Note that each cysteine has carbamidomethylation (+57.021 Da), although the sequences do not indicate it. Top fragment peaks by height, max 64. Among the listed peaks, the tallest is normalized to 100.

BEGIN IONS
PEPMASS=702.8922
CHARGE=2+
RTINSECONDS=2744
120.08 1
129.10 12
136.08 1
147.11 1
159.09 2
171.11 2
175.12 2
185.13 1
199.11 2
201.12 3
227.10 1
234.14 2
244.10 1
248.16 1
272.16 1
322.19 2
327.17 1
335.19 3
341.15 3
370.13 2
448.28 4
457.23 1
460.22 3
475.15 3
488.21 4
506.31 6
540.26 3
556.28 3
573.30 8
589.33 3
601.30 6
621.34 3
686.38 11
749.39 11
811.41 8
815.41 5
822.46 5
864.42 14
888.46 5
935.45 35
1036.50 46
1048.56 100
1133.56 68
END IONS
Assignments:
147.11: y1
234.14: y2
335.19: y3
448.28: y4
822.46: y7
1048.56: y9
129.10: y1-H2O
201.12: a2
341.15: int. PEN
488.21: int. PENF
601.30: int. PENFL
120.08: Imm-F
Hits:
  DLKPENFLLTSK: very strong
Mods: none
Calculated monoisotopic mass: 1403.7660 Da
Intensity explained: 36%
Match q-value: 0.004

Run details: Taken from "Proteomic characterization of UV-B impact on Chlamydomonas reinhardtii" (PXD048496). This one is from Chlamydomonas reinhardtii. Conditions of this sample: material: cells, membrane-enriched pellet; treatment: UV-B; time: 16 h; medium: High Salt Medium. Enzyme: trypsin. Run on Q Exactive HF.